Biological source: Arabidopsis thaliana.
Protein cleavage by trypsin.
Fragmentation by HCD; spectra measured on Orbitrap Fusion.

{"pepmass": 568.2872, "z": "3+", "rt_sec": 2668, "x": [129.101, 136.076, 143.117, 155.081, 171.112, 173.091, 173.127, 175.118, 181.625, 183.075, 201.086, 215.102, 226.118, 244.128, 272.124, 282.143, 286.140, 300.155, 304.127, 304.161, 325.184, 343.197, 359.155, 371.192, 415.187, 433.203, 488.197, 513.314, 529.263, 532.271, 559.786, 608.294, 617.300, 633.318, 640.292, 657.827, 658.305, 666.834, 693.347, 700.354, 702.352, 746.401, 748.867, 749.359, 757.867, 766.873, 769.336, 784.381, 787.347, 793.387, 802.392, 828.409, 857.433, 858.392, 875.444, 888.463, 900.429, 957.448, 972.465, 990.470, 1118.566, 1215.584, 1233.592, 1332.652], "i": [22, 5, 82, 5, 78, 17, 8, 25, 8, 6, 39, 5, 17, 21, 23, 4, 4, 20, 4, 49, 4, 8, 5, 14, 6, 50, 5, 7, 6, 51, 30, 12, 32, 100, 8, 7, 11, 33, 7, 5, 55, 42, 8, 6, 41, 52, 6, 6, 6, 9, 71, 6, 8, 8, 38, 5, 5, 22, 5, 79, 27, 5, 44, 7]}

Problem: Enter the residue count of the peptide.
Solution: It has 15 residues.

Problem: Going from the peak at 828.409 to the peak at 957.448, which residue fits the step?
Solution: The peaks are 129.039 apart, matching glutamate (E) with residue mass 129.043.

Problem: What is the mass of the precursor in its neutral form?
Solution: From (m/z − 1.00728) × 3 we get 1701.840 Da.

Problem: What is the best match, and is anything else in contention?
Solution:
- VAEAVDKDELTVEER, probability 0.99

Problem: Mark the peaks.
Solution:
143.117	a2
171.112	b2
173.091	int. AE-CO
175.118	y1
183.075	int. AE-H2O
201.086	int. AE
215.102	int. VD
244.128	int. DK
272.124	int. AEA
282.143	b3-H2O
286.140	int. AVD
300.155	b3
304.161	y2
343.197	a4
359.155	int. DKD
371.192	b4
433.203	y3
488.197	int. DKDE
532.271	y4
559.786	y9^2+
608.294	y10-H2O^2+
617.300	y10^2+
633.318	y5
657.827	y11-H2O^2+
666.834	y11^2+
693.347	y12-H2O^2+
700.354	b13^2+
702.352	y12^2+
746.401	y6
757.867	y13-H2O^2+
766.873	y13^2+
793.387	y14-H2O^2+
802.392	y14^2+
828.409	b8
857.433	y7-H2O
875.444	y7
957.448	b9
972.465	y8-H2O
990.470	y8
1118.566	y9
1215.584	y10-H2O
1233.592	y10
1332.652	y11

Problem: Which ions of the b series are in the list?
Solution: b2, b3, b4, b8, b9 and b13.

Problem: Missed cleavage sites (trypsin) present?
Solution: Missed after K7; count 1.

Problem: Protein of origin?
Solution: 14-3-3-like protein GF14 phi (GRF4, P46077), residues 37 to 51; it is shared, with other genes numbering 3.

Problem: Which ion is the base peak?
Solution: You are looking at y5 at m/z 633.318, which corresponds to the last 5 residues (TVEER), charge 1+.